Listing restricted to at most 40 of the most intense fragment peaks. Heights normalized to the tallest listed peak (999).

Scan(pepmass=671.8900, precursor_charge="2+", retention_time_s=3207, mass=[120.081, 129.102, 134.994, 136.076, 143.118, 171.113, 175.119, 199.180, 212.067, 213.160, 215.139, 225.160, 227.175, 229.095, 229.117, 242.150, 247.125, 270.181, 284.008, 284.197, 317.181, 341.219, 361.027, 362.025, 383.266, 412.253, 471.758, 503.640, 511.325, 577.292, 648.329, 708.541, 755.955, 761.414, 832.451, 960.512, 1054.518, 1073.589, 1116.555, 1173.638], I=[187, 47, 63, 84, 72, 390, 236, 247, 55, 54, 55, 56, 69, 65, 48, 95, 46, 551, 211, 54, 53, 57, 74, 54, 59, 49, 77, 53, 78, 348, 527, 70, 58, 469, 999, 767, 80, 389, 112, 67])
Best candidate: VAVLQALASTVN[Deamidated]R [very strong, 99%]
Molecular formula: C58H103N17O19
Intensity explained: 74%
Bonds covered: 8 of 12
Source protein: Small ribosomal subunit protein mS39 (PTCD3, Q96EY7)
Protein positions: 68-80
Organism: Homo sapiens
Observed mass: 1341.765 Da
Peak labels: y8 (832.451); y9 (960.512); b3 (270.181); y6 (648.329); y7 (761.414); b2 (171.113); y10 (1073.589); y5 (577.292); y1 (175.119); internal LQ (242.150); b5 (511.325); y9-18^2+ (471.758); a2 (143.118); b4 (383.266); internal VLQ (341.219); internal AVL (284.197); internal VL (213.160); internal AVLQ (412.253)

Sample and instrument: Organism(s): Homo sapiens. The digesting enzyme was trypsin. Tandem mass spectra were obtained by HCD.